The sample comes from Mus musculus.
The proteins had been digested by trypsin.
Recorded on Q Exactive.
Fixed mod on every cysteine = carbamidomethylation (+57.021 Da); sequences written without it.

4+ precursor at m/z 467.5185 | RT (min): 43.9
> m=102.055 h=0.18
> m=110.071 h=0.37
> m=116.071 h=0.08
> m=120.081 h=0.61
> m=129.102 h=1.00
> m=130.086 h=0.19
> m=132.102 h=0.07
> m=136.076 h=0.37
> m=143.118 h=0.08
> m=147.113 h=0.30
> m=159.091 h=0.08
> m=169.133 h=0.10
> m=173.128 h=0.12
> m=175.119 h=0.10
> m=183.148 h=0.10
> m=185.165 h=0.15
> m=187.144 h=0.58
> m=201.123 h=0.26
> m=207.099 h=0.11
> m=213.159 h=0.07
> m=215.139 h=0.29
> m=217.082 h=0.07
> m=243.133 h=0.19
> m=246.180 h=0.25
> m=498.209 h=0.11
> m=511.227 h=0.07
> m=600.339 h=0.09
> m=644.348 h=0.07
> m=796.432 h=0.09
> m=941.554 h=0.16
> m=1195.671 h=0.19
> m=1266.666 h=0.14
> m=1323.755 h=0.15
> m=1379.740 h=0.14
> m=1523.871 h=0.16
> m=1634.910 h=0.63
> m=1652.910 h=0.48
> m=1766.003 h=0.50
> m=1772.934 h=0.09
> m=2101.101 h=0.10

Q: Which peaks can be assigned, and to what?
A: {"y1 +K": 147.113, "y2 +V": 246.180, "y10": 1195.671, "y11 +K": 1323.755, "y13 +SL": 1523.871, "y14 +E": 1652.910, "y15 +L": 1766.003, "b2 +TL": 215.139, "b11": 1266.666, "b12 +L": 1379.740, "y1-H2O": 129.102, "y1-NH3": 130.086, "y14-H2O": 1634.910, "a2": 187.144, "int SL-CO": 173.128, "int SL": 201.123, "int ES": 217.082, "int LE": 243.133, "imm(E)": 102.055, "imm(H)": 110.071}

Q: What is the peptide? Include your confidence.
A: TLESLKLSHEQLLEVK - 0.99

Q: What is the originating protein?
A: Hexokinase-2 (Hk2, O08528), residues 473 to 488.

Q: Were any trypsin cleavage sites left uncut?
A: Missed sites: 1, after K6.

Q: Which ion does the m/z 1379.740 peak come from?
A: The ion observed at m/z 1379.740 is b12. It represents the first 12 residues (TLESLKLSHEQL), charge 1+.

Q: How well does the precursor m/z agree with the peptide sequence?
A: Theory gives m/z 467.5188; the error is then -0.7 ppm.